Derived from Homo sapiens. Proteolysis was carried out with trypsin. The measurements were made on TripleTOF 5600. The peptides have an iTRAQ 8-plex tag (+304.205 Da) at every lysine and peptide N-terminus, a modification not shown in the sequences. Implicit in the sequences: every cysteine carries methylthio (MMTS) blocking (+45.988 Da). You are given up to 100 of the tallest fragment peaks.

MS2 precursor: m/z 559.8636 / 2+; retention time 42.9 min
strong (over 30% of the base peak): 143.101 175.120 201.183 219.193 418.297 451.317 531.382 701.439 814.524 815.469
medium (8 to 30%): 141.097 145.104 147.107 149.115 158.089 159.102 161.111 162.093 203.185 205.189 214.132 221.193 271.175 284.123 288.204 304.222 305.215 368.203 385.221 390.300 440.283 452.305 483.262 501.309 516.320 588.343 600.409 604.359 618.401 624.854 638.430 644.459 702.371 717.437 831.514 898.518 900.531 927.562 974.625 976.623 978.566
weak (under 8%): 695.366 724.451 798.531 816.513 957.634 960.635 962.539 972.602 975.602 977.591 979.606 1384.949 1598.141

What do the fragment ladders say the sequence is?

The precursor is at m/z 559.8636, its charge is 2+, and its neutral mass is 1117.713 Da.

y ions read from the C-terminal end; the starting point is water plus a proton (19.018):
y1 175.120: +156.102 = R
y2 288.204: +113.084 = L/I
y4 501.309: +213.105 = a gap that may be G + R, or N + V (this step gives no order)
y5 588.343: +87.034 = S
y6 701.439: +113.096 = L/I
Mass difference, last y ion to MH+: 417.28 = L/I with the terminal +304.21

b series, N-terminal residue first, counted from a proton (1.007):
b1 418.297: +417.290 = L/I with the terminal +304.21
b2 531.382: +113.085 = L/I
b3 618.401: +87.019 = S
b5 831.514: +213.113 = a gap that may be G + R, or N + V (this step gives no order)
What remains between the final b ion and the whole peptide (MH+, less water)? 269.20 = a gap that may be L/I + R (this step gives no order)

Combined: LLS<gap 213.113>LR. These steps give only the mass of each gap. Leu and Ile weigh the same, so both are written L.

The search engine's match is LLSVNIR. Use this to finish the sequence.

213.113 = VN (calculated 213.111)
The peptide's calculated mass is 1117.713 Da.

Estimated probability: 0.90
Labelled peaks:
175.120 y1+
288.204 y2+
501.309 y4+
588.343 y5+
701.439 y6+
418.297 b1+
531.382 b2+
618.401 b3+
831.514 b5+
271.175 y2-NH3+
385.221 y3-NH3+
600.409 b3-H2O+
390.300 a1+
305.215 whole tag